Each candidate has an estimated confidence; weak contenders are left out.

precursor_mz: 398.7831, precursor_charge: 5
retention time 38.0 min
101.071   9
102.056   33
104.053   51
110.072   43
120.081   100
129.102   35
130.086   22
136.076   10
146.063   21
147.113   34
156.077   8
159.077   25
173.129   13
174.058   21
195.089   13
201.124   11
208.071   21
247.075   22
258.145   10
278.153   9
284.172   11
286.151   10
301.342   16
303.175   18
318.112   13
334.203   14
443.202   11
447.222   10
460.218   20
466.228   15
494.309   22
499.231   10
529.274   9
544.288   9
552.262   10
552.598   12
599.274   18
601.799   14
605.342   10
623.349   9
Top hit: MDAEFGHDSGFEVRHQK - very strong
Calculated mass: 1988.8799 Da; Precursor mass error: -0.4 ppm; Protein match: Amyloid-beta precursor protein (App, P12023); Organism: Mus musculus; Measured neutral mass: 1988.879 Da
Explained peaks: 120.081 [F immonium]; 104.053 [M immonium]; 110.072 [H immonium]; 129.102 [y1-H2O]; 147.113 [y1]; 102.056 [E immonium]; 247.075 [b2]; 130.086 [y1-NH3]; 466.228 [y12 3+]; 334.203 [y5 2+]; 601.799 [y10 2+]; 195.089 [int GH]; 318.112 [b3]; 258.145 [y2-NH3]; 447.222 [y11 3+]; 101.071 [Q immonium]; 544.288 [y9 2+]

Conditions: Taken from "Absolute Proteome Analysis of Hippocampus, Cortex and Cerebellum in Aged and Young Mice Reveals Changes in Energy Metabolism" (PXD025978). The sample was obtained from Mus musculus. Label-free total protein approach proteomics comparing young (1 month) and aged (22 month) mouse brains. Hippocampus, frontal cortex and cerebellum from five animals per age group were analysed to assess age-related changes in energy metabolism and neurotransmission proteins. Recorded for this sample: strain: C57BL/10J; extract: SDS lysate, MED FASP LysC and trypsin digest. Protein digestion was performed with trypsin. Recorded with HCD fragmentation (instrument: Q Exactive HF).